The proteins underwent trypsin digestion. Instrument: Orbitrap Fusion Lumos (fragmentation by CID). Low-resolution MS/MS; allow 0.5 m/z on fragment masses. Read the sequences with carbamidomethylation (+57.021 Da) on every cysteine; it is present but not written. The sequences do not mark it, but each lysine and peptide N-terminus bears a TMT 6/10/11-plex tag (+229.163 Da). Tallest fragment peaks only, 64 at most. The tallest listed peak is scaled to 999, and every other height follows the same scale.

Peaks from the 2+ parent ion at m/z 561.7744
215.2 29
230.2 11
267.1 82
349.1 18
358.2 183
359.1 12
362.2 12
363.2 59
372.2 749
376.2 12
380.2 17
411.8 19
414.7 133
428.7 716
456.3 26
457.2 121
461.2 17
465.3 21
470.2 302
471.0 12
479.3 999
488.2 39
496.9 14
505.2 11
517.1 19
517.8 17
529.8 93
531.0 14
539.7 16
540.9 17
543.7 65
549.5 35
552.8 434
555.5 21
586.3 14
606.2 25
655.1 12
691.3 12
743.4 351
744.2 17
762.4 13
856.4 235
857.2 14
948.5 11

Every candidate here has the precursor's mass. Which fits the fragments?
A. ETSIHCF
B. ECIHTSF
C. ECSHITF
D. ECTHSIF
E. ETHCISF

Answer C: ECSHITF. Matched ions (b and y): 2 for A, 2 for B, 10 for C, 2 for D and 2 for E.

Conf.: 98%
Fragment assignments: {"y_2": 267.1, "y_3": 380.2, "b_3": 606.2, "b_4": 743.4, "b_4^2": 372.2, "b_5": 856.4, "b_5^2": 428.7, "b_6^2": 479.3, "p-H2O^2": 552.8, "b_4+i": 744.2}